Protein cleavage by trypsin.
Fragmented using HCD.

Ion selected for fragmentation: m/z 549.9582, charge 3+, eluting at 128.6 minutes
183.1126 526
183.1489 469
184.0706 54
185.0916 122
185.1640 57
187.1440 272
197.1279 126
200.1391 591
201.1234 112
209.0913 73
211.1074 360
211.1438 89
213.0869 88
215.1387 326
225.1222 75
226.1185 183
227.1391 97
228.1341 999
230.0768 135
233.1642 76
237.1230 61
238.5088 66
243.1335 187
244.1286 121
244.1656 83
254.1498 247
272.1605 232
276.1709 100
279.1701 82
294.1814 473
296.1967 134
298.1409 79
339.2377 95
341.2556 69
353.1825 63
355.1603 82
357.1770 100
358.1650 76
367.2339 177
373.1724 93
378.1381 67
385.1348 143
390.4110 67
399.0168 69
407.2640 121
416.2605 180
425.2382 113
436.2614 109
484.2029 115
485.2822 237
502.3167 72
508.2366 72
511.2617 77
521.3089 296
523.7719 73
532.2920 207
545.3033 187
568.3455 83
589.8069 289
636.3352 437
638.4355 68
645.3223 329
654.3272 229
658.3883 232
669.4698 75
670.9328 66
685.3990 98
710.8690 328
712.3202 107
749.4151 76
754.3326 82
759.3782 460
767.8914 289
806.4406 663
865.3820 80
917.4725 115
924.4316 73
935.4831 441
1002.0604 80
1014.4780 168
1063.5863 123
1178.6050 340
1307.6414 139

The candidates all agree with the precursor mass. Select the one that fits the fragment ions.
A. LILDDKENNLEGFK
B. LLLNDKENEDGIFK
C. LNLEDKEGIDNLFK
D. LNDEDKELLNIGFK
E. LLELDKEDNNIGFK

Candidate C, LNLEDKEGIDNLFK. Count the b and y ions that match: 2 for A, 3 for B, 16 for C, 5 for D and 2 for E.

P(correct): 99%
Labelled peaks: a(2) = 200.1391, b(2)-NH3 = 211.1074, LE-CO internal = 215.1387, LE-H2O internal = 225.1222, b(2) = 228.1341, DN internal = 230.0768, LE internal = 243.1335, DK internal = 244.1286, y(2)-H2O = 276.1709, y(2) = 294.1814, EDK-H2O internal = 355.1603, NLE internal = 357.1770, EDK internal = 373.1724, y(3) = 407.2640, y(4) = 521.3089, y(9)++ = 532.2920, y(10)++ = 589.8069, y(5) = 636.3352, y(11)-H2O++ = 645.3223, y(11)++ = 654.3272, y(12)++ = 710.8690, y(6) = 749.4151, y(13)-NH3++ = 759.3782, y(13)++ = 767.8914, y(7) = 806.4406, y(8)-H2O = 917.4725, y(8) = 935.4831, y(9) = 1063.5863, y(10) = 1178.6050, y(11) = 1307.6414